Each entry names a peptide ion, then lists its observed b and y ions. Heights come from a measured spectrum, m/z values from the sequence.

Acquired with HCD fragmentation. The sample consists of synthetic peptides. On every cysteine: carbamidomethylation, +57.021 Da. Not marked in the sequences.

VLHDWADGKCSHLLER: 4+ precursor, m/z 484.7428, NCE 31
175.1190 41 y1
213.1598 14 b2
304.1616 9 y2
326.1661 4 b5^2
334.1979 7 y5^2
348.1869 6 y8^3
350.2187 12 b3
367.1941 62 y9^3
377.7140 7 y6^2
405.5364 9 y10^3
417.2456 45 y3
457.7293 27 y7^2
465.2456 11 b4
521.7767 6 y8^2
529.5842 8 y13^3
530.3297 41 y4
550.2875 40 y9^2
575.2705 100 y14^3
607.8010 33 y10^2
612.9651 14 y15^3
643.3195 25 y11^2
651.3250 6 b5
667.3886 8 y5
722.3621 6 b6
736.3592 22 y12^2
754.4206 17 y6
793.8726 22 y13^2
837.3890 9 b7
914.4512 15 y7

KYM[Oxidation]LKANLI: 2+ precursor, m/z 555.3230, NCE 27
132.1019 48 y1
245.1860 74 y2
292.1656 32 b2
359.2289 16 y3
430.2660 16 y4
433.2336 48 b7^2
439.2010 29 b3
489.7757 100 b8^2
552.2850 68 b4
558.3610 45 y5
671.4450 39 y6
680.3800 39 b5
751.4171 35 b6
818.4804 68 y7
865.4600 55 b7
978.5441 16 b8
981.5438 97 y8

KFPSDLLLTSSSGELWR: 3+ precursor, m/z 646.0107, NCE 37
175.1190 59 y1
276.1707 18 b2
361.1983 19 y2
474.2823 44 y3
575.2824 29 b5
603.3250 17 y4
660.3464 95 y5
688.3665 69 b6
747.3784 92 y6
801.4505 95 b7
834.4105 87 y7
914.5346 18 b8
921.4424 100 y8
1022.4902 77 y9
1135.5742 21 y10

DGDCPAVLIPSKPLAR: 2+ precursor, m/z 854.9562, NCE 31
173.0557 1 b2
175.1190 4 y1
288.0826 6 b3
448.1133 9 b4
456.2929 8 y4
545.1660 2 b5
547.3582 2 y10^2
584.3879 2 y5
616.2031 11 b6
631.4032 11 y12^2
671.4199 3 y6
711.4185 3 y13^2
715.2715 15 b7
768.4727 100 y7
797.4427 2 y15^2
828.3557 13 b8
881.5567 30 y8
941.4397 5 b9
994.6407 48 y9
1093.7092 14 y10
1164.7463 7 y11
1261.7991 24 y12

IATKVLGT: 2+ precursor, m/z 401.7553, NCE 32
120.0655 100 y1
177.0870 16 y2
185.1284 54 b2
286.1761 2 b3
290.1711 5 y3
389.2395 12 y4
513.3395 67 b5
517.3344 22 y5
618.3821 56 y6
626.4236 5 b6
683.4450 4 b7
689.4192 50 y7

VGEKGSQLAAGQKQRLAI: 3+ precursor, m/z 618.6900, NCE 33
132.1019 13 y1
157.0972 20 b2
203.1390 6 y2
286.1397 13 b3
343.6770 11 b7^2
364.7425 9 y6^2
400.2191 17 b8^2
414.2347 5 b4
435.7376 15 b9^2
457.2825 16 y8^2
471.2562 8 b5
472.3242 14 y4
492.8011 23 y9^2
528.3196 20 y10^2
558.2882 3 b6
563.7962 3 b12^2
584.8617 10 y11^2
600.3828 39 y5
648.8909 6 y12^2
686.3468 53 b7
691.8730 5 b14^2
692.4070 14 y13^2
720.9177 100 y14^2
728.4777 33 y6
769.9235 3 b15^2
784.9652 43 y15^2
799.4308 22 b8
849.4865 11 y16^2
856.5363 13 y7
870.4680 13 b9
877.9972 25 y17^2
913.5578 52 y8
941.5051 6 b10
984.5949 52 y9
998.5266 5 b11
1055.6320 28 y10
1168.7161 6 y11

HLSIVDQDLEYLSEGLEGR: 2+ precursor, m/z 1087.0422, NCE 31
232.1404 14 y2
251.1503 100 b2
338.1823 17 b3
451.2664 11 b4
531.2885 9 y5
665.3617 11 b6
747.3632 15 y7
860.4472 16 y8
908.4472 9 b8
1023.5106 13 y9
1152.5531 14 y10
1265.6372 24 y11
1508.7228 16 y13
1623.7496 25 y14
1722.8181 15 y15
1922.9342 39 y17

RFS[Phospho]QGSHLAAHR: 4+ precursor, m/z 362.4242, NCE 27
156.5926 7 y2^2
175.1190 26 y1
192.1111 4 y3^2
227.6297 5 y4^2
235.4699 7 y6^3
264.4806 3 y7^3
283.4877 3 y8^3
284.1717 13 y5^2
304.1768 100 b2
312.1779 18 y2
352.7012 27 y6^2
383.2150 35 y3
396.2172 9 y7^2
424.7279 40 y8^2
454.2521 74 y4
488.7572 1 y9^2
567.3362 31 y5
704.3951 1 y6

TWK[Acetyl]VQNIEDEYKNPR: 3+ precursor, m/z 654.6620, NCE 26
272.1717 9 y2
288.1343 30 b2
339.1901 1 y5^2
386.2146 8 y3
403.7114 1 y6^2
458.2398 20 b3
461.2249 4 y7^2
514.3096 4 y4
525.7462 3 y8^2
557.3082 4 b4
582.2882 4 y9^2
639.3097 12 y10^2
643.3066 1 b10^2
677.3729 5 y5
703.3389 30 y11^2
752.8732 68 y12^2
799.4097 1 b6
806.4155 5 y6
837.9259 100 y13^2
921.4424 8 y7
930.9656 2 y14^2
1050.4851 13 y8
1163.5691 3 y9
1277.6121 5 y10
1405.6707 2 y11